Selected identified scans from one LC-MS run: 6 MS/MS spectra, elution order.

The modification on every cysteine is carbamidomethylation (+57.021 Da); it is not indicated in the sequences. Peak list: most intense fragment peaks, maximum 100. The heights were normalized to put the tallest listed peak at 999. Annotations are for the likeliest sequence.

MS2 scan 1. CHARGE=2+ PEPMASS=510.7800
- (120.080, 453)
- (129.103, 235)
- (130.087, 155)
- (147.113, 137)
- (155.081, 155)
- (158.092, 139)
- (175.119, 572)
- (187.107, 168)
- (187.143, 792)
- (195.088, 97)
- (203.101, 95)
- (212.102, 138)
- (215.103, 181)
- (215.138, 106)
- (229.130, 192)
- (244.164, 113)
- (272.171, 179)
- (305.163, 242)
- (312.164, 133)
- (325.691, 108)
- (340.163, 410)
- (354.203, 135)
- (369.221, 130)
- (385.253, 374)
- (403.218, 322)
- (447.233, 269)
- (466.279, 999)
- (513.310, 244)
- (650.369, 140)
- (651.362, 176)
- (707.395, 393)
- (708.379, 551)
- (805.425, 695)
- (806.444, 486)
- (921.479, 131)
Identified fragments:
mz,ion
175.119,y1 +R
385.253,y3 +PL
513.310,y4 +Q
650.369,y5 +H
325.691,y5^2
707.395,y6 +G
354.203,y6^2
921.479,y8 +DV
215.103,b2 +VD
158.092,y1-NH3
187.107,a2
Proposed peptides: {"VDVGHQPLR": "99%"}

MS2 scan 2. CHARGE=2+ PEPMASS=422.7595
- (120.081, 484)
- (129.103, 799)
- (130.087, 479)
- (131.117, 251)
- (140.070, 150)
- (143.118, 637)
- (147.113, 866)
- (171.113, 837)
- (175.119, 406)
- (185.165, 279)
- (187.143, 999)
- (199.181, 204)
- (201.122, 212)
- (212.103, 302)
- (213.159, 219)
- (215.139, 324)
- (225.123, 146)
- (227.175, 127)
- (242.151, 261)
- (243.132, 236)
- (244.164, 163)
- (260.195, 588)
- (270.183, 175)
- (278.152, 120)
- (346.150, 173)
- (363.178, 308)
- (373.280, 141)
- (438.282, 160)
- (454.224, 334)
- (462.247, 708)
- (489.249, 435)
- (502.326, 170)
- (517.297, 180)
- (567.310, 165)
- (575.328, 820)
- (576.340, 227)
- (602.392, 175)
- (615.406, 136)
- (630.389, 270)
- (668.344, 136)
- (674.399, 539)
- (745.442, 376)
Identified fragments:
mz,ion
175.119,y1 +R
363.178,y3 +MG
462.247,y4 +V
575.328,y5 +L
674.399,y6 +V
745.442,y7 +A
171.113,b2 +VA
270.183,b3 +V
346.150,y3-NH3
143.118,a2
Proposed peptides: {"VAVLVMGR": "90%"}

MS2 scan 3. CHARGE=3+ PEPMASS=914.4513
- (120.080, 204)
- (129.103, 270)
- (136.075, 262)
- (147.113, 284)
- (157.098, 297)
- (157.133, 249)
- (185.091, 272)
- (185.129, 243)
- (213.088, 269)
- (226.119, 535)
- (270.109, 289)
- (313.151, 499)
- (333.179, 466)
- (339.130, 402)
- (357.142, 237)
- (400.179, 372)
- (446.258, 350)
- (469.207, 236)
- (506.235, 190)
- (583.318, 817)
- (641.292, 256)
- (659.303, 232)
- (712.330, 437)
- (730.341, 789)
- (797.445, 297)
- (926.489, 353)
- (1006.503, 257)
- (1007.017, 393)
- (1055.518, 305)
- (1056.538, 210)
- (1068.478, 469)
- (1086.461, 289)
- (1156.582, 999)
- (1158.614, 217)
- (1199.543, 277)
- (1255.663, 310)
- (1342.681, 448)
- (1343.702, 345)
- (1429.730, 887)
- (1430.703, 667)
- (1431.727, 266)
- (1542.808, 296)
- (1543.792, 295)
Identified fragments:
mz,ion
147.113,y1 +K
333.179,y3 +GE
446.258,y4 +L
583.318,y5 +H
797.445,y7 +TL
926.489,y8 +E
1055.518,y9 +E
1156.582,y10 +T
1255.663,y11 +V
1342.681,y12 +S
1429.730,y13 +S
1542.808,y14 +L
1006.503,y19^2
185.091,b2 +SP
313.151,b3 +Q
400.179,b4 +S
659.303,b7 +STA
730.341,b8 +A
1086.461,b12
1199.543,b13 +L
129.103,y1-H2O
469.207,b5-H2O
641.292,b7-H2O
712.330,b8-H2O
1068.478,b12-H2O
157.098,a2
213.088,internal PD
226.119,internal PQ
270.109,internal PDG
357.142,internal PDGS
Proposed peptides: {"SPQSSTAAPDGSLLSSVTEETLHLGEK": "99%"}

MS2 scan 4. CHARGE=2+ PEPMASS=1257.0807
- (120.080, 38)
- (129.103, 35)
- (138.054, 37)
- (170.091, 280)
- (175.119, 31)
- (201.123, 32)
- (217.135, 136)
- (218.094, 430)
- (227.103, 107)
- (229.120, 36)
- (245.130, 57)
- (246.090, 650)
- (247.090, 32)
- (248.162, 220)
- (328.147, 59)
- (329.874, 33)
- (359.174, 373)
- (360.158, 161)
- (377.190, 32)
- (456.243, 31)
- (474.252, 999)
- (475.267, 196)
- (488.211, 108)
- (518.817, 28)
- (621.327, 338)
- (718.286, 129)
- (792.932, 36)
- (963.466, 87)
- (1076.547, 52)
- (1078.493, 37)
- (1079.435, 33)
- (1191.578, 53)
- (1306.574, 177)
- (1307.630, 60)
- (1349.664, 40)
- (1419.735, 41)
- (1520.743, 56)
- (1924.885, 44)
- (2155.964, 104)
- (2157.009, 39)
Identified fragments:
mz,ion
248.162,y2 +TK
474.252,y4 +PE
621.327,y5 +F
963.466,y8 +NEV
1076.547,y9 +L
1191.578,y10 +D
1520.743,y13 +TID
246.090,b2 +NM
359.174,b3 +I
129.103,y1-H2O
456.243,y4-H2O
218.094,a2
201.123,internal ID-CO
217.135,internal MI-CO
227.103,internal PE
229.120,internal ID
245.130,internal MI
328.147,internal PET
488.211,internal PFDQ
120.080,imm. F
Proposed peptides: {"NMIPFDQM(+15.99)TIDDLNEVFPETK": "90%"}

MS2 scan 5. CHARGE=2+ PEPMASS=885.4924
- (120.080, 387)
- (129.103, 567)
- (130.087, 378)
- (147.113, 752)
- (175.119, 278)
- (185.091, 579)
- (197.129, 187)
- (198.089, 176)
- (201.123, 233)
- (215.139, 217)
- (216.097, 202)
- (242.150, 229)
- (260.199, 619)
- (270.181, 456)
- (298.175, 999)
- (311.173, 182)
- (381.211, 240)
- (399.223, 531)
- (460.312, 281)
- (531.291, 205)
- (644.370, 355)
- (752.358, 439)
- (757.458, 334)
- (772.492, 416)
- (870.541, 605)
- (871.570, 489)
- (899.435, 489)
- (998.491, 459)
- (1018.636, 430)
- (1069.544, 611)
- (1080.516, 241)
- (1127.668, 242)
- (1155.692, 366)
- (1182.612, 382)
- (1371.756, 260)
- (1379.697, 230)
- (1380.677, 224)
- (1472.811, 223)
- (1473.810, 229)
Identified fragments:
mz,ion
147.113,y1 +K
260.199,y2 +L
460.312,y4 +SL
772.492,y7 +ALQ
871.570,y8 +V
1018.636,y9 +F
1155.692,y10 +H
1371.756,y12 +SE
1472.811,y13 +T
185.091,b2 +(+42.01)-AA
298.175,b3 +L
399.223,b4 +T
752.358,b7 +SEH
899.435,b8 +F
998.491,b9 +V
1069.544,b10 +A
1182.612,b11 +L
129.103,y1-H2O
130.087,y1-NH3
381.211,b4-H2O
1379.697,b13-H2O
1380.677,b13-NH3
270.181,a3
197.129,internal LT-H2O
198.089,internal QS-H2O
201.123,internal SL
215.139,internal LT
216.097,internal QS
242.150,internal LQ
120.080,imm. F
1473.810,y13+i
Proposed peptides: {"(+42.01)-AALTSEHFVALQSLLK": "99%"}

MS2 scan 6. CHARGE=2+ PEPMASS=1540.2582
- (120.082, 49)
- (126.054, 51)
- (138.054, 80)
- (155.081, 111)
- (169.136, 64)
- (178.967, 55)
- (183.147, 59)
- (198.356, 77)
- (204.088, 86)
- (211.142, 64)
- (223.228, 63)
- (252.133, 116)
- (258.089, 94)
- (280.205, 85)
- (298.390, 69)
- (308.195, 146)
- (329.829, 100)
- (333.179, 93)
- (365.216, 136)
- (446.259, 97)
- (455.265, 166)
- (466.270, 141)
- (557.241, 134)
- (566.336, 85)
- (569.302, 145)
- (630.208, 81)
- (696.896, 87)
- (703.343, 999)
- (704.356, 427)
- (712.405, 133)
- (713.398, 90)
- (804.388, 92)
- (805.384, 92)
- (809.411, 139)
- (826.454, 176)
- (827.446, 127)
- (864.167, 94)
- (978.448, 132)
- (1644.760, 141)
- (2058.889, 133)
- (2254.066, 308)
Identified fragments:
mz,ion
333.179,y3 +ADK
446.259,y4 +L
703.343,y6 +PC
804.388,y7 +T
978.448,y9 +SS
1644.760,y14
2254.066,y20
712.405,b7
826.454,b8 +N
809.411,b8-NH3
155.081,internal GP
183.147,internal PI-CO
211.142,internal PI
252.133,internal GPP
258.089,internal PC
308.195,internal PPI
365.216,internal GPPI
455.265,internal PPIF
557.241,internal PCLAD
120.082,imm. F
805.384,y7+i
Proposed peptides: {"VTGPPIFNPVANEVYLNFESSTPCLADK": "90%"}

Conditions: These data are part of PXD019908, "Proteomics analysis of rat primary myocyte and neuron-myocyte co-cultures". Species of origin: Rattus norvegicus. Experimental condition: material: neonatal cardiomyocyte and sympathetic neuron co-culture cells; treatment: co-culture with sympathetic stellate neurons. The peptides result from digestion with trypsin. Recorded on Q Exactive.